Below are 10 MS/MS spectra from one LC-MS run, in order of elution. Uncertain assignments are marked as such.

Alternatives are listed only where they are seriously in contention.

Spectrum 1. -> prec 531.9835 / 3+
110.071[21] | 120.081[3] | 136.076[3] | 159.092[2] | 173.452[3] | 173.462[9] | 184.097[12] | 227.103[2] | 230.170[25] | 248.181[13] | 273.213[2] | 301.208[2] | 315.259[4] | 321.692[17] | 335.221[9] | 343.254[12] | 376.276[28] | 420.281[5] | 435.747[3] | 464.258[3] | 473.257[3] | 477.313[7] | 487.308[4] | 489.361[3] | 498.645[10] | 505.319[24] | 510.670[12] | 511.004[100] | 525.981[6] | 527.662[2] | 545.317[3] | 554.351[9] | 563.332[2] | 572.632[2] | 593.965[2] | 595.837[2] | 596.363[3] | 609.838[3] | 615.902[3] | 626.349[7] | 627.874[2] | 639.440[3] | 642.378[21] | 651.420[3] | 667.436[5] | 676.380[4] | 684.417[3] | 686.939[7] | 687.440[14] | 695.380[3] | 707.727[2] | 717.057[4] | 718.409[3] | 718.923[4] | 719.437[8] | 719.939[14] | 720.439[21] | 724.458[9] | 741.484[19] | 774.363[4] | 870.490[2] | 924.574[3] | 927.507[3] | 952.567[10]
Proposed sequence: (tmt)-LPNLGK(succ)HEK(tmt), probability 90%
PTMs: a TMT 6/10/11-plex tag on the N-terminus, succinylation on K6 and a TMT 6/10/11-plex tag on K9; Calculated mass: 1592.9292 Da; Mass error: -0.3 ppm; Explained intensity: 40%; Source protein: Creatine kinase B-type (CKB, P12277)
Ion assignments:
- 110.071: H immonium
- 230.170: intact tag
- 315.259: a1
- 321.692: y3²⁺
- 343.254: b1
- 376.276: y1
- 435.747: y4²⁺
- 464.258: y5²⁺
- 487.308: y2-H2O
- 505.319: y2
- 525.981: precursor-H2O³⁺
- 545.317: b7²⁺
- 554.351: b3
- 609.838: b8²⁺
- 626.349: y8²⁺
- 639.440: a4
- 642.378: y3
- 667.436: b4
- 724.458: b5
- 870.490: y4
- 924.574: a6
- 927.507: y5
- 952.567: b6

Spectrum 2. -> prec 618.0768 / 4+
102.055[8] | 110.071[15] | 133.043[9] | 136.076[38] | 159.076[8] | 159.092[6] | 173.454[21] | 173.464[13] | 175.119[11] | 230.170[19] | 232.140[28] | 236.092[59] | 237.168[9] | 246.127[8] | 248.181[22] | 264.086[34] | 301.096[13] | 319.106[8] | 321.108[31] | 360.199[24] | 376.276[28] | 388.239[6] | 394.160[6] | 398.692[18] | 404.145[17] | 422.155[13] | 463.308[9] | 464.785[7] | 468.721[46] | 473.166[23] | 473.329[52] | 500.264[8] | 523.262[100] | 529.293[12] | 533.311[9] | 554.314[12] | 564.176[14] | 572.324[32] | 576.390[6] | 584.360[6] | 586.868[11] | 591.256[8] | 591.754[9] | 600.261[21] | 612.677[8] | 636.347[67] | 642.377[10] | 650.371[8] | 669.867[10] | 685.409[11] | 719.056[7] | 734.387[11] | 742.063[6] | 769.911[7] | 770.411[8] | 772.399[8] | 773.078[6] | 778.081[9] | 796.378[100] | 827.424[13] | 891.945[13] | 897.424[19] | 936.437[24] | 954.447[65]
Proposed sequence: (tmt)-GTPSIEDAESWHAK(tmt)PMPR picked at isotope +2, probability 90%
PTMs: a TMT 6/10/11-plex tag on the N-terminus and a TMT 6/10/11-plex tag on K14; Calculated mass: 2466.2731 Da; Explained intensity: 16%; Source protein: Transketolase-like protein 1 (TKTL1, P51854)
Ion assignments:
- 102.055: E immonium
- 110.071: H immonium
- 159.092: W immonium
- 175.119: y1
- 230.170: intact tag
- 388.239: b2
- 464.785: y6²⁺
- 500.264: y4
- 533.311: y7²⁺
- 554.314: b4-H2O
- 572.324: b4
- 669.867: y9²⁺
- 685.409: b5
- 734.387: y10²⁺
- 769.911: y11²⁺
- 770.411: y11²⁺ 13C
- 827.424: y12²⁺
- 891.945: y13²⁺

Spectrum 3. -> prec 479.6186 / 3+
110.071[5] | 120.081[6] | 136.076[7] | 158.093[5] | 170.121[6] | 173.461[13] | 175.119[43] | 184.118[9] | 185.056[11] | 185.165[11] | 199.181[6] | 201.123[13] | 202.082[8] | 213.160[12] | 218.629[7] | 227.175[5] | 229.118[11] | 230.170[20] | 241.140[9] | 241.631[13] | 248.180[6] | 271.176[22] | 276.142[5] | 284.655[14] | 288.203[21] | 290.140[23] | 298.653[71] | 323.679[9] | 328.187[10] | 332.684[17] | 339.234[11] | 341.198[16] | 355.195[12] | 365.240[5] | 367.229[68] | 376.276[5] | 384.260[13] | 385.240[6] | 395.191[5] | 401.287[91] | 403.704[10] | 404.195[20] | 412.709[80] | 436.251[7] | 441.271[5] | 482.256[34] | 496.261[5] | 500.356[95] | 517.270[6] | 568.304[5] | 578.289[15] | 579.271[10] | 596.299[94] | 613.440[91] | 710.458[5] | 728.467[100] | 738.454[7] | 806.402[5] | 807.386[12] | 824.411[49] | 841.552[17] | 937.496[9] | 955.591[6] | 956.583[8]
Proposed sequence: (tmt)-HN(deam)NLDLVIIR, probability 95%
PTMs: a TMT 6/10/11-plex tag on the N-terminus and deamidation on N2; Calculated mass: 1435.8350 Da; Mass error: -0.7 ppm; Explained intensity: 86%; Source protein: Isocitrate dehydrogenase [NAD] subunit beta, mitochondrial (IDH3B, O43837)
Ion assignments:
- 110.071: H immonium
- 158.093: y1-NH3
- 175.119: y1
- 184.118: b1²⁺
- 185.165: LV-CO internal
- 199.181: II-CO internal
- 201.123: LD-CO internal
- 213.160: LV internal
- 227.175: II internal
- 229.118: LD internal
- 230.170: intact tag
- 241.631: b2²⁺
- 271.176: y2-NH3
- 288.203: y2
- 290.140: b3-NH3²⁺
- 298.653: b3²⁺
- 328.187: DLV internal
- 339.234: a1
- 355.195: b4²⁺
- 367.229: b1
- 384.260: y3-NH3
- 401.287: y3
- 403.704: b5-H2O²⁺
- 404.195: b5-NH3²⁺
- 412.709: b5²⁺
- 441.271: LDLV internal
- 482.256: b2
- 500.356: y4
- 568.304: a3
- 578.289: b3-H2O
- 579.271: b3-NH3
- 596.299: b3
- 613.440: y5
- 710.458: y6-H2O
- 728.467: y6
- 806.402: b5-H2O
- 807.386: b5-NH3
- 824.411: b5
- 841.552: y7
- 937.496: b6
- 955.591: y8

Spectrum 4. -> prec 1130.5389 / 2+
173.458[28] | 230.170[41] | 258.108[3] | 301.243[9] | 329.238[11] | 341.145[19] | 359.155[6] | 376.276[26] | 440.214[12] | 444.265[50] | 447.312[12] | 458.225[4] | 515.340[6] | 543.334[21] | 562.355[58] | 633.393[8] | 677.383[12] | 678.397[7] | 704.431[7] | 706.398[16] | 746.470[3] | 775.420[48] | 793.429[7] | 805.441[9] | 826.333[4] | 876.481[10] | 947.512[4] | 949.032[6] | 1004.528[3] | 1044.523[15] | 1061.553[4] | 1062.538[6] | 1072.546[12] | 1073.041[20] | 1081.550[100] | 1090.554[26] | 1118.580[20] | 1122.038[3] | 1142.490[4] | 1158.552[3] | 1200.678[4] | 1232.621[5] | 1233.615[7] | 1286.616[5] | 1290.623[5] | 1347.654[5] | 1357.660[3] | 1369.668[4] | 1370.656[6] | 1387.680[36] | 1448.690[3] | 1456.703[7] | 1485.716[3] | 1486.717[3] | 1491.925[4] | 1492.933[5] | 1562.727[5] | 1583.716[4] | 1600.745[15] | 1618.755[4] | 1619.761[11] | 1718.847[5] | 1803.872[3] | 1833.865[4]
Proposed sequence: (tmt)-VDVYS(ph)PGDNQAQDWK(tmt), probability 99%
PTMs: a TMT 6/10/11-plex tag on the N-terminus, phosphorylation on S5 and a TMT 6/10/11-plex tag on K15; Calculated mass: 2259.0615 Da; Mass error: +0.8 ppm; Explained intensity: 70%; Source protein: A-kinase anchor protein 3 (AKAP3, O75969)
Ion assignments:
- 230.170: intact tag
- 301.243: a1
- 329.238: b1
- 376.276: y1
- 444.265: b2
- 515.340: a3
- 543.334: b3
- 562.355: y2
- 677.383: y3
- 706.398: b4
- 775.420: b5-H3PO4
- 805.441: y4
- 876.481: y5
- 1004.528: y6
- 1044.523: b8-H3PO4
- 1081.550: precursor-H3PO4²⁺
- 1118.580: y7
- 1142.490: b8
- 1158.552: b9-H3PO4
- 1233.615: y8
- 1286.616: b10-H3PO4
- 1290.623: y9
- 1357.660: b11-H3PO4
- 1369.668: y10-H2O
- 1370.656: y10-NH3
- 1387.680: y10
- 1456.703: y11-H3PO4
- 1485.716: b12-H3PO4
- 1486.717: b12-H3PO4 13C
- 1600.745: b13-H3PO4
- 1619.761: y12-H3PO4
- 1718.847: y13-H3PO4
- 1833.865: y14-H3PO4

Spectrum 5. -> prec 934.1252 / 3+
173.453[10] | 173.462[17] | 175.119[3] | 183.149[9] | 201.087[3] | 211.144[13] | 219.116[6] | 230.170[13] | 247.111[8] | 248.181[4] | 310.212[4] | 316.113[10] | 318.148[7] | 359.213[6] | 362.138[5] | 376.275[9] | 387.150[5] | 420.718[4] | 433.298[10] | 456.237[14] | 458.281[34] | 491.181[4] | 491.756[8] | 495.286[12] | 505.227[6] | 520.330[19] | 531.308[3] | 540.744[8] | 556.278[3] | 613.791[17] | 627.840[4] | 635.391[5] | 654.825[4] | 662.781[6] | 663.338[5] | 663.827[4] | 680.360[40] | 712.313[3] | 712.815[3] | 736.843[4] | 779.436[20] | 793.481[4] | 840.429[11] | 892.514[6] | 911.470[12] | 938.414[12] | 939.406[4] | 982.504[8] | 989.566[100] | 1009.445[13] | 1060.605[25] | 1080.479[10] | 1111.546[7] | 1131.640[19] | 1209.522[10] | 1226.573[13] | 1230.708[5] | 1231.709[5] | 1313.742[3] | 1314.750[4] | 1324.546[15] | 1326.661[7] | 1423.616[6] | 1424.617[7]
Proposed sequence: (tmt)-EVPS(ph)SEAAEDVM(ox)VAAPLVC(cam)SGK(tmt), probability 60%; or (tmt)-EVPSS(ph)EAAEDVM(ox)VAAPLVC(cam)SGK(tmt), probability 40%
Source protein: Calcium-binding tyrosine phosphorylation-regulated protein (CABYR, O75952)
Ion assignments (best match):
- 183.149: PL-CO internal
- 201.087: EA internal
- 211.144: PL internal
- 219.116: VM(ox)-CO internal
- 230.170: intact tag
- 247.111: VM(ox) internal
- 310.212: PLV internal
- 316.113: AED internal
- 318.148: M(ox)VA internal
- 359.213: b1
- 362.138: DVM(ox) internal
- 376.275: y1
- 387.150: AAED internal
- 433.298: y2
- 458.281: b2
- 491.181: EDVM(ox) internal
- 495.286: y7²⁺
- 520.330: y3
- 663.338: y4-NH3
- 680.360: y4
- 779.436: y5
- 840.429: b6-H3PO4
- 892.514: y6
- 911.470: b7-H3PO4
- 938.414: b6
- 982.504: b8-H3PO4
- 989.566: y7
- 1009.445: b7
- 1060.605: y8
- 1080.479: b8
- 1111.546: b9-H3PO4
- 1131.640: y9
- 1209.522: b9
- 1226.573: b10-H3PO4
- 1230.708: y10
- 1231.709: y10 13C
- 1313.742: y11-CH4SO
- 1314.750: y11-CH4SO 13C
- 1324.546: b10
- 1423.616: b11
- 1424.617: b11 13C

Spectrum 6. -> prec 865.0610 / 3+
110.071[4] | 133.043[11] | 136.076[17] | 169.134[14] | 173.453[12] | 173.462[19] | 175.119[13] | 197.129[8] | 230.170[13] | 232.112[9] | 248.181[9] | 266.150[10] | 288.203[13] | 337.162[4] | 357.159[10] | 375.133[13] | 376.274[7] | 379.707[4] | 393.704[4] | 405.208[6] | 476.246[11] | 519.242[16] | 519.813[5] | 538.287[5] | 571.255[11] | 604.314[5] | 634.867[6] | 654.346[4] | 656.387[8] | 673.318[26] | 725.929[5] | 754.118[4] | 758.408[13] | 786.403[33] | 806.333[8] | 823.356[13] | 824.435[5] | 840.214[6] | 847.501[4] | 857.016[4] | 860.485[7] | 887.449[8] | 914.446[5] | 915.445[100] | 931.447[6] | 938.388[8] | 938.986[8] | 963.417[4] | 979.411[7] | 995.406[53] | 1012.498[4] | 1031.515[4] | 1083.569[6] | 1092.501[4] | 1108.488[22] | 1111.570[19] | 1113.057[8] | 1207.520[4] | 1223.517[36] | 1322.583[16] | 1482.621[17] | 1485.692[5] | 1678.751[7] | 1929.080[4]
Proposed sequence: (tmt)-EC(cam)PGIEPVC(cam)VDLGDW(diox)EATER, probability 90%
PTMs: a TMT 6/10/11-plex tag on the N-terminus, carbamidomethylation on C2, carbamidomethylation on C9 and dioxidation on W15; Calculated mass: 2592.1675 Da; Mass error: -2.4 ppm; Explained intensity: 69%; Source protein: L-xylulose reductase (DCXR, Q7Z4W1)
Ion assignments:
- 133.043: C(cam) immonium
- 169.134: PV-CO internal
- 175.119: y1
- 197.129: PV internal
- 230.170: intact tag
- 357.159: PVC(cam) internal
- 375.133: C(cam)VD internal
- 405.208: y3
- 476.246: y4
- 519.242: b2
- 571.255: PVC(cam)VD internal
- 673.318: b4
- 758.408: a5
- 786.403: b5
- 806.333: y6-NH3
- 823.356: y6
- 887.449: a6
- 915.445: b6
- 938.388: y7
- 995.406: y8
- 1012.498: b7
- 1083.569: a8
- 1108.488: y9
- 1111.570: b8
- 1223.517: y10
- 1322.583: y11
- 1482.621: y12
- 1485.692: b11
- 1678.751: y14

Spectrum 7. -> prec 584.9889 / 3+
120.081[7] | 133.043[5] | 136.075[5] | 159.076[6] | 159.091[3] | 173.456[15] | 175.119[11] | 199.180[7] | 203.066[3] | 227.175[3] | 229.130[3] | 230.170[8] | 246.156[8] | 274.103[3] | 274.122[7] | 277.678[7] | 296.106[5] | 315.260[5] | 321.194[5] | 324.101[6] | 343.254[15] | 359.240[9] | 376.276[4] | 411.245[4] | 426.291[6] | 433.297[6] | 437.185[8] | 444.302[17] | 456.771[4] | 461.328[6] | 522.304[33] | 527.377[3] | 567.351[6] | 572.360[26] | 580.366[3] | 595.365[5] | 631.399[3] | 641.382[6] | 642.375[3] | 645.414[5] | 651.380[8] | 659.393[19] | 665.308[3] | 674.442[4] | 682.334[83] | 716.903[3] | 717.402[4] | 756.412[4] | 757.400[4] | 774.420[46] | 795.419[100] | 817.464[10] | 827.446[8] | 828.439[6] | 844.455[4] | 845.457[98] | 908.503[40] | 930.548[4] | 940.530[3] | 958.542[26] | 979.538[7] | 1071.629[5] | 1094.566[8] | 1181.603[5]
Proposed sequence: (tmt)-ITQSN(deam)AILC(cam)YIAR, probability 99%
PTMs: a TMT 6/10/11-plex tag on the N-terminus, deamidation on N5 and carbamidomethylation on C9; Calculated mass: 1751.9443 Da; Mass error: +0.3 ppm; Explained intensity: 85%
Ion assignments:
- 133.043: C(cam) immonium
- 136.075: Y immonium
- 175.119: y1
- 199.180: IL-CO internal
- 203.066: SN(deam) internal
- 227.175: IL internal
- 229.130: y2-NH3
- 230.170: intact tag
- 246.156: y2
- 274.103: SN(deam)A internal
- 274.122: LC(cam) internal
- 296.106: C(cam)Y-CO internal
- 315.260: a1
- 324.101: C(cam)Y internal
- 343.254: b1
- 359.240: y3
- 426.291: b2-H2O
- 437.185: LC(cam)Y internal
- 444.302: b2
- 522.304: y4
- 572.360: b3
- 631.399: a4
- 641.382: b4-H2O
- 659.393: b4
- 665.308: y5-NH3
- 682.334: y5
- 756.412: b5-H2O
- 757.400: b5-NH3
- 774.420: b5
- 795.419: y6
- 817.464: a6
- 827.446: b6-H2O
- 845.457: b6
- 908.503: y7
- 930.548: a7
- 940.530: b7-H2O
- 958.542: b7
- 979.538: y8
- 1071.629: b8
- 1094.566: y9
- 1181.603: y10

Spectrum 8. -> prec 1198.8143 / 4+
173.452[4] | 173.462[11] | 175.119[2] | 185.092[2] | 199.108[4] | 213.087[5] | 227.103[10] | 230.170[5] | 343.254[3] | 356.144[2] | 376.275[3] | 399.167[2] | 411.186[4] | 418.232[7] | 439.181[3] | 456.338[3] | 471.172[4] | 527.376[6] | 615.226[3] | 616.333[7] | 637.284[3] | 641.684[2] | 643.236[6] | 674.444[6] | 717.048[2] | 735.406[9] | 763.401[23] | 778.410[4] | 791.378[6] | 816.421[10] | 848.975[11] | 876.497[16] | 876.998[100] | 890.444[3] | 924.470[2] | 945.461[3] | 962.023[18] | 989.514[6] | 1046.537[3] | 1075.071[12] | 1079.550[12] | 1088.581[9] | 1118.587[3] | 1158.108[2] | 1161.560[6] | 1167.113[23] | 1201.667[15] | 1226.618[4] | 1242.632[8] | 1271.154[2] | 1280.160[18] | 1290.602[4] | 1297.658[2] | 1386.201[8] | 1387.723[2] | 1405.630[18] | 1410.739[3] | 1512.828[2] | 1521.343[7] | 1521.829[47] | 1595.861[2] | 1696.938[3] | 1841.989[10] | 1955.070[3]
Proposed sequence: (tmt)-GMPTFPWDEDPEEDGSPDPEPSPEPEPK(tmt)PSLEPNTSLER picked at isotope +2, probability 90%
PTMs: a TMT 6/10/11-plex tag on the N-terminus and a TMT 6/10/11-plex tag on K28; Calculated mass: 4789.2271 Da; Explained intensity: 44%; Source protein: Sulfotransferase 2B1 (SULT2B1, O00204)
Ion assignments:
- 175.119: y1
- 230.170: intact tag
- 356.144: PEE internal
- 399.167: PWD internal
- 411.186: PEPS internal
- 418.232: b2
- 439.181: PDPE internal
- 471.172: EDPE internal
- 615.226: PEEDGS internal
- 616.333: b4
- 637.284: PEPSPE internal
- 641.684: y15³⁺
- 643.236: PWDED internal
- 717.048: y17³⁺
- 735.406: a5
- 763.401: b5
- 778.410: y19³⁺
- 816.421: y7
- 848.975: y13²⁺
- 924.470: y23³⁺
- 945.461: y8
- 962.023: y15²⁺
- 1046.537: b7
- 1075.071: y17²⁺
- 1118.587: y18²⁺
- 1158.108: y19-H2O²⁺
- 1161.560: b8
- 1167.113: y19²⁺
- 1242.632: y11
- 1271.154: y21-H2O²⁺
- 1280.160: y21²⁺
- 1290.602: b9
- 1386.201: y23²⁺
- 1405.630: b10
- 1696.938: y13

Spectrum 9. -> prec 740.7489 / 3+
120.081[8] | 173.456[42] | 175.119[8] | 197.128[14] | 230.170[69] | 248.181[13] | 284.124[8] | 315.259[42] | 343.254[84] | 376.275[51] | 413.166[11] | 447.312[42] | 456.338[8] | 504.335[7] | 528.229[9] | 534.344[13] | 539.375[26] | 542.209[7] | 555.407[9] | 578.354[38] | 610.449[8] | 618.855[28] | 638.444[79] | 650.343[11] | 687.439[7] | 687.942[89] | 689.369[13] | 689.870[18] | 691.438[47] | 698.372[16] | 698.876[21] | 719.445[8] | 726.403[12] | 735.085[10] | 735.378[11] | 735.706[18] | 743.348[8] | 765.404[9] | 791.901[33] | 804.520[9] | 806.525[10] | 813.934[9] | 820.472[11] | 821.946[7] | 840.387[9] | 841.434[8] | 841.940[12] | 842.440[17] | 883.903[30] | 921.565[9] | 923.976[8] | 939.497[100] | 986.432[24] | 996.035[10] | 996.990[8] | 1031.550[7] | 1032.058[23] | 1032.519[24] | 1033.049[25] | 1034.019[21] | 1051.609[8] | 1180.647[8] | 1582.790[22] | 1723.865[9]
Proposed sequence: (tmt)-LPVVPGEEENTILMAK(tmt) plus a sodium ion in place of a proton (+21.982 Da), site not determined, probability 90%
Source protein: Interferon-inducible GTPase 5 (IRGC, Q6NXR0)
Ion assignments:
- 197.128: PV internal
- 230.170: intact tag
- 284.124: PGE internal
- 315.259: a1
- 343.254: b1
- 376.275: y1
- 413.166: PGEE internal
- 447.312: y2
- 539.375: b3
- 578.354: y3
- 610.449: a4
- 638.444: b4
- 650.343: y9²⁺
- 691.438: y4
- 791.901: y12²⁺
- 804.520: y5
- 841.434: y13²⁺
- 841.940: y13²⁺ 13C
- 842.440: y13²⁺ 13C2
- 921.565: b7
- 939.497: y15²⁺
- 1582.790: y12

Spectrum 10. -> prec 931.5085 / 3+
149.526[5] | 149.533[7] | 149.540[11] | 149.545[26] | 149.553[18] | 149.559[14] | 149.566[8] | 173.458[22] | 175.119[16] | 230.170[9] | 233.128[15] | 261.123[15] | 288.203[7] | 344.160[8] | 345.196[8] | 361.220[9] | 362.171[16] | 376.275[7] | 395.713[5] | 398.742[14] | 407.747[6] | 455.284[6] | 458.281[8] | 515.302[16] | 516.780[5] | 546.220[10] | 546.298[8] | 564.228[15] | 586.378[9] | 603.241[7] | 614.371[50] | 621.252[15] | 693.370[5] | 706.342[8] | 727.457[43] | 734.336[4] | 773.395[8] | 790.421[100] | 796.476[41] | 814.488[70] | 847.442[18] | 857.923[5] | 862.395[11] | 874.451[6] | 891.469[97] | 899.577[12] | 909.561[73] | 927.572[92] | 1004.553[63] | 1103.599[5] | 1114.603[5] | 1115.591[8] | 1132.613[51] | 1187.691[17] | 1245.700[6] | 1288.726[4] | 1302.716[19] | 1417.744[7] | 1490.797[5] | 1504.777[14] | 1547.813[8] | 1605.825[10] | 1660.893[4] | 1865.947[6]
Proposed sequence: (tmt)-DIGVISLPYTSN(deam)GLQITPFGQSVR, probability 99%
PTMs: a TMT 6/10/11-plex tag on the N-terminus and deamidation on N12; Calculated mass: 2791.4959 Da; Mass error: +2.8 ppm; Explained intensity: 81%; Source protein: Mucin-6 (MUC6, Q6W4X9)
Ion assignments:
- 175.119: y1
- 230.170: intact tag
- 233.128: PY-CO internal
- 261.123: PY internal
- 344.160: PYT-H2O internal
- 345.196: b1
- 361.220: y3
- 362.171: PYT internal
- 395.713: y7²⁺
- 458.281: b2
- 515.302: b3
- 546.298: y5
- 564.228: PYTSN(deam) internal
- 586.378: a4
- 614.371: b4
- 621.252: PYTSN(deam)G internal
- 693.370: y6
- 727.457: b5
- 773.395: y7-NH3
- 790.421: y7
- 796.476: b6-H2O
- 814.488: b6
- 891.469: y8
- 899.577: a7
- 909.561: b7-H2O
- 927.572: b7
- 1004.553: y9
- 1114.603: y10-H2O
- 1115.591: y10-NH3
- 1132.613: y10
- 1187.691: b9
- 1245.700: y11
- 1288.726: b10
- 1302.716: y12
- 1417.744: y13
- 1490.797: b12
- 1504.777: y14
- 1547.813: b13
- 1605.825: y15
- 1660.893: b14
- 1865.947: y17

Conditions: Material from Homo sapiens was analysed. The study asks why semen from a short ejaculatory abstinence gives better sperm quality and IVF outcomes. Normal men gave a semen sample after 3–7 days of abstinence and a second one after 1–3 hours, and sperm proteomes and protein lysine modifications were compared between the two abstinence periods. Experimental condition: material: sperm from semen; clinical group: normal. The proteins were cleaved with trypsin. How were the spectra acquired? On Orbitrap Fusion, using HCD.